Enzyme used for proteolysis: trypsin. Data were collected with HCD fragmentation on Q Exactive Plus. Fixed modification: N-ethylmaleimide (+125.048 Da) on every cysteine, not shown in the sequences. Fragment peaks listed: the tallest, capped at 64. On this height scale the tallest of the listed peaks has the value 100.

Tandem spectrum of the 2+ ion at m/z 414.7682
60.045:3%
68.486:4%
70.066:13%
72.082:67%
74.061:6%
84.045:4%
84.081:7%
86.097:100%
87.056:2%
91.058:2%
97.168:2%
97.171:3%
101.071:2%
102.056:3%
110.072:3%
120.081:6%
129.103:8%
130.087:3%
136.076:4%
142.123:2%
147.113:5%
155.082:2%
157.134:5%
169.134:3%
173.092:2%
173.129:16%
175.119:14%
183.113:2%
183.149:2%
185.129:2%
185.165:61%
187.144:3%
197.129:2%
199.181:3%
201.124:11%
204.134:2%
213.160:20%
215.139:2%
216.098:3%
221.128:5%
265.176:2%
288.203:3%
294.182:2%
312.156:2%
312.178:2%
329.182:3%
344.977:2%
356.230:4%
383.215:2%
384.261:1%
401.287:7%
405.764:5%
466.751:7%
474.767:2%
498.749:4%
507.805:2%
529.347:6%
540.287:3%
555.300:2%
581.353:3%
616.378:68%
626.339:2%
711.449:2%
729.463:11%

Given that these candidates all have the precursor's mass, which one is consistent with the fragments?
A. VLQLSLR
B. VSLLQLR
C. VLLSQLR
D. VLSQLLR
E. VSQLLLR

Chosen: D (VLSQLLR).

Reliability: 99%
Fragment annotation: 175.119 is y1+ +R, 288.203 is y2+ +L, 401.287 is y3+ +L, 529.347 is y4+ +Q, 265.176 is y4++, 616.378 is y5+ +S, 729.463 is y6+ +L, 213.160 is b2+ +VL, 384.261 is y3-NH3+, 711.449 is y6-H2O+, 356.230 is y6-H2O++, 185.165 is a2+, 405.764 is parent-H2O++, 173.129 is int. LS-CO, 183.113 is int. LS-H2O, 201.124 is int. LS, 216.098 is int. SQ, 329.182 is int. LSQ, 60.045 is immonium S, 72.082 is immonium V, 84.045 is immonium Q-NH3, 86.097 is immonium L/I, 101.071 is immonium Q